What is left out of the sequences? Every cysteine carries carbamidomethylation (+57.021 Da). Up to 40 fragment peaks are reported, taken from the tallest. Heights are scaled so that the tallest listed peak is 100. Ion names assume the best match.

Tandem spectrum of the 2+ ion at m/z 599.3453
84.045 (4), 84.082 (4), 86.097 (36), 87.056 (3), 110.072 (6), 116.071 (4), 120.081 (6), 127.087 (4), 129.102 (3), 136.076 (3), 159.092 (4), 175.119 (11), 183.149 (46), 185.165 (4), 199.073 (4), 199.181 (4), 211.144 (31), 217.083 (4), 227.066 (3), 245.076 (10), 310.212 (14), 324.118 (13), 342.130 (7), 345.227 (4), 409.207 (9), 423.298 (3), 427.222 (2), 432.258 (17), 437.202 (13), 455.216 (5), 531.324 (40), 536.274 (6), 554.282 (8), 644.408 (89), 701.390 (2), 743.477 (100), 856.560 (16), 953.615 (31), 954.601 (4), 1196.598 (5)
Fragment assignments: [(84.045, "imm(E-H2O)"), (86.097, "imm(L/I)"), (175.119, "y1"), (183.149, "int(PI-CO)"), (211.144, "int(PI)"), (217.083, "a2"), (227.066, "b2-H2O"), (245.076, "b2"), (310.212, "int(PIV)"), (324.118, "b3-H2O"), (342.130, "b3"), (345.227, "y3"), (423.298, "int(PIVI)"), (427.222, "a4"), (432.258, "y4"), (437.202, "b4-H2O"), (455.216, "b4"), (531.324, "y5"), (536.274, "b5-H2O"), (554.282, "b5"), (644.408, "y6"), (743.477, "y7"), (856.560, "y8"), (953.615, "y9")]
Top hit: EDPIVIVSAVR (high, 99%)
Modified residues: none
Molecular formula: C53H92N14O17
Theoretical neutral mass: 1196.6765 Da
Matched intensity: 88%
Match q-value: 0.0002
Residues the ladder does not order: E1-D2, A9-V10

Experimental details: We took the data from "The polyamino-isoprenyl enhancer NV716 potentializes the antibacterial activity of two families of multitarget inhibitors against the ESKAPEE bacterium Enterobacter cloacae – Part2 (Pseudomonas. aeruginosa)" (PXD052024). Sample: Pseudomonas aeruginosa BWHPSA046. Sample details: strain: PAO1; material: total cell lysate; extract: streptavidin enrichment of desthiobiotin-clicked proteins. The peptides come from proteins digested with trypsin. Instrument: Q Exactive Plus. These are deconvoluted peaks, so an ion of higher charge, the precursor included, can appear at its 1+ m/z.